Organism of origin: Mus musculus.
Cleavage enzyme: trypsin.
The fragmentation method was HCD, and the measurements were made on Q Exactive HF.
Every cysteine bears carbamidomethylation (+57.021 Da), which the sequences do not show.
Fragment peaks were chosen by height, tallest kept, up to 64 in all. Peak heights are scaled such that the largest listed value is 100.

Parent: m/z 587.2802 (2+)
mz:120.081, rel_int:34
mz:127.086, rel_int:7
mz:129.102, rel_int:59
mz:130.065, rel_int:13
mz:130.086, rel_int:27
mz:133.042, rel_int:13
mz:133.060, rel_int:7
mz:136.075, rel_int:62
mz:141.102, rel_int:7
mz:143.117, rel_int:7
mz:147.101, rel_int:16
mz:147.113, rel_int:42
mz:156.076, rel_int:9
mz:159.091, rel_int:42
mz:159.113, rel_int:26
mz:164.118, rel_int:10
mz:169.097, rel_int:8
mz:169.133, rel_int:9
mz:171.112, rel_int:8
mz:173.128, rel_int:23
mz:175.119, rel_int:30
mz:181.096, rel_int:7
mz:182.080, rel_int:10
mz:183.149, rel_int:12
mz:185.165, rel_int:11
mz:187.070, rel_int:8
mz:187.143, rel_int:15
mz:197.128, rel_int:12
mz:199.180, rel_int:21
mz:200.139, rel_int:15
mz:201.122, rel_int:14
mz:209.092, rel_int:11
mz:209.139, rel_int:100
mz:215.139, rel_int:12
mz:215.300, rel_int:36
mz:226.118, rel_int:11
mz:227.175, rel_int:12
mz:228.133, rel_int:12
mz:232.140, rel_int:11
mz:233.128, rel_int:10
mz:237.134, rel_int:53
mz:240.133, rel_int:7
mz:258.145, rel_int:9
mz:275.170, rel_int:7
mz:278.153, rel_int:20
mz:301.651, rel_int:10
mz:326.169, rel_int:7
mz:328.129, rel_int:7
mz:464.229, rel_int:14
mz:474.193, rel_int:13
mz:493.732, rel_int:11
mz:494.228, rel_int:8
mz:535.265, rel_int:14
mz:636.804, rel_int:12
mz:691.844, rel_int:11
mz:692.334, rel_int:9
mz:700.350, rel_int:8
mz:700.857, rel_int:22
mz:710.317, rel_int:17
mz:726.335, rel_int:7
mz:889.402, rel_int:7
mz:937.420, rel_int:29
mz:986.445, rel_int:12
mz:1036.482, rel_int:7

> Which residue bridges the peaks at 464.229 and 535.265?
The gap comes to 71.036. The residue that fits is alanine (A), residue mass 71.037.

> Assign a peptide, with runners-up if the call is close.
{"HVWTDAWMK": "99%"}

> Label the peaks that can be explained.
- a2, 209.139
- y1-H2O, 129.102
- b2, 237.134
- y1, 147.113
- Imm-W, 159.091
- y7, 937.420
- y1-NH3, 130.086
- y2, 278.153
- b6, 710.317
- y4, 535.265
- y3, 464.229
- int. WTDA, 474.193
- y8, 1036.482

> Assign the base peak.
The signal at m/z 209.139 corresponds to a2, namely the first 2 residues (HV), charge 1+, minus CO.

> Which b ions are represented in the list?
b2 and b6.

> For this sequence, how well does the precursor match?
Since the calculated m/z is 587.2791, the error works out to +1.8 ppm.

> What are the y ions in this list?
y1, y2, y3, y4, y7 and y8.